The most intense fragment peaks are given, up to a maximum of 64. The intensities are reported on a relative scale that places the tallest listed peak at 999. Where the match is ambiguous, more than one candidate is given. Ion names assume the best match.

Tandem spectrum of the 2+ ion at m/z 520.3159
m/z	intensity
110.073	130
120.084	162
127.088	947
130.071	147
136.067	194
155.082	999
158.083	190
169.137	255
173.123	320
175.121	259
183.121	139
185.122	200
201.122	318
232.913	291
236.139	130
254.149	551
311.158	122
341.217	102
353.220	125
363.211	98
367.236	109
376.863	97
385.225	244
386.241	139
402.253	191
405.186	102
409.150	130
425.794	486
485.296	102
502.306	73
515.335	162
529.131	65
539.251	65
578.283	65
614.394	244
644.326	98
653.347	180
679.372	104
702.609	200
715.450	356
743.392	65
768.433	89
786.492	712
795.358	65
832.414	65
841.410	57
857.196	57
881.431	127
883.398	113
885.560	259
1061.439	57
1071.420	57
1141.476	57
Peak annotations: 175.121 y1 +R; 402.253 y3 +VQ; 515.335 y4 +I; 614.394 y5 +V; 715.450 y6 +T; 786.492 y7 +A; 885.560 y8 +V; 155.082 b2 +GP; 254.149 b3 +V; 385.225 y3-NH3; 236.139 b3-H2O; 127.088 a2
Peptide: GPVATVIVQR
Probability: 99%
Modifications: none | Formula: C46H82N14O13 | Monoisotopic mass: 1038.6186 Da | Precursor error: -1.3 ppm | Explained intensity: 47% | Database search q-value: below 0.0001 | Organism: Corynebacterium glutamicum | Precursor neutral mass: 1038.617 Da

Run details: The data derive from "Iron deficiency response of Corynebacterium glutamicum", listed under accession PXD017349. Taxon: Corynebacterium glutamicum ATCC 13032. Experimental condition: strain: ATCC 13032; genotype: wild type; material: cells; medium: glucose minimal medium; time: late exponential phase; treatment: regular iron; dose: 36 µM iron. Digestion: trypsin. Acquisition instrument: TripleTOF 6600.